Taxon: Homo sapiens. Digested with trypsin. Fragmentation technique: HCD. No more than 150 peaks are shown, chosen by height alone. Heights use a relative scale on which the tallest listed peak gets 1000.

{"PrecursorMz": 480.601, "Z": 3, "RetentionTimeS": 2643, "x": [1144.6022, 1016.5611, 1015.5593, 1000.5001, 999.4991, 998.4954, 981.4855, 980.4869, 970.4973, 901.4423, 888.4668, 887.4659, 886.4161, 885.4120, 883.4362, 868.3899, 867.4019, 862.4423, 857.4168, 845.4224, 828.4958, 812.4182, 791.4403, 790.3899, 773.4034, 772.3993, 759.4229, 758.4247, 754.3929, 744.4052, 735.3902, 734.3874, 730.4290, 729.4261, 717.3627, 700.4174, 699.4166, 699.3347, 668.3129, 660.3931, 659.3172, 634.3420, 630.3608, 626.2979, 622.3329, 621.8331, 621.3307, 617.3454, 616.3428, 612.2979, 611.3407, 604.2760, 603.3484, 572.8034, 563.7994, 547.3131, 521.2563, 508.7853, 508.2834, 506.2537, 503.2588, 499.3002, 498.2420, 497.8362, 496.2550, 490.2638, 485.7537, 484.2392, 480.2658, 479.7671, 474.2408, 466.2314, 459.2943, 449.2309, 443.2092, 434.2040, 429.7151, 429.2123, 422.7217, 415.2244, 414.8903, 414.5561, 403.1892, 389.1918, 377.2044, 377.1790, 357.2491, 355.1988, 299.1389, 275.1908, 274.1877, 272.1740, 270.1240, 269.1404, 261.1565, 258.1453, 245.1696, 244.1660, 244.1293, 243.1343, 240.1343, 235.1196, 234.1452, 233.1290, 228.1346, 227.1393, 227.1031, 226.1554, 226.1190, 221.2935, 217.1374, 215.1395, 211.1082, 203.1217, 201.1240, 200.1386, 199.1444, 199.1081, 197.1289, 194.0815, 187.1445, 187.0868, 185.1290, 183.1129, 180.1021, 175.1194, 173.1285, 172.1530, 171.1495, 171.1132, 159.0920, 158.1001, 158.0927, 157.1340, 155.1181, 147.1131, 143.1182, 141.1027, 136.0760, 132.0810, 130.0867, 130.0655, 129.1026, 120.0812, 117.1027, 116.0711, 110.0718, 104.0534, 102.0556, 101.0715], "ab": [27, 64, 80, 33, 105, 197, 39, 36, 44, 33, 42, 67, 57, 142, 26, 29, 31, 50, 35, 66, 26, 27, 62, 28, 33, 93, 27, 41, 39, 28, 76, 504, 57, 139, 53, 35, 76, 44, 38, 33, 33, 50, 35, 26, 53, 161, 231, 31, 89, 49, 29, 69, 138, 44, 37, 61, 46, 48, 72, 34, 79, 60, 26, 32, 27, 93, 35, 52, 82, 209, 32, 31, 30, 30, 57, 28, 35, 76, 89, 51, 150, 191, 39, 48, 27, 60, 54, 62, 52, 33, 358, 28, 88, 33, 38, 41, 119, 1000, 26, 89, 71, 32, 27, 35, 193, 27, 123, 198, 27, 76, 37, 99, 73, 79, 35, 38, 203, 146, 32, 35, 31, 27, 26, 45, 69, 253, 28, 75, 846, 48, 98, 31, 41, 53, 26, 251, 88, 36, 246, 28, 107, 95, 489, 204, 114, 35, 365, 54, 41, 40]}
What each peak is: 147.1131 y1 +K, 244.1660 y2 +P, 357.2491 y3 +I, 630.3608 y5 +SW, 758.4247 y6 +Q, 887.4659 y7 +E, 1015.5593 y8 +K, 508.2834 y8 2+, 1144.6022 y9 +E, 572.8034 y9 2+, 621.3307 y10 2+ +P, 414.5561 y10 3+, 199.1444 b2 +VV, 129.1026 y1-H2O, 130.0867 y1-NH3, 226.1554 y2-H2O, 227.1393 y2-NH3, 563.7994 y9-H2O 2+, 171.1495 a2, 355.1988 int PEK, 484.2392 int PEKE, 612.2979 int PEKEQ, 699.3347 int PEKEQS, 101.0715 imm. Q, 102.0556 imm. E, 159.0920 imm. W, 172.1530 a2 13C, 245.1696 y2 13C, 414.8903 y10 3+ 13C, 415.2244 y10 3+ 13C2, 508.7853 y8 2+ 13C, 621.8331 y10 2+ 13C, 622.3329 y10 2+ 13C2, 759.4229 y6 13C, 888.4668 y7 13C, 1016.5611 y8 13C
Likeliest peptide: VVPEKEQSWIPK (secure, 99%)
Modifications: none | Calculated monoisotopic mass: 1438.7820 Da | Share of listed intensity explained: 39% | Backbone bonds with an ion: 9 of 11 | Species: Homo sapiens | Order taken from the database: S8-W9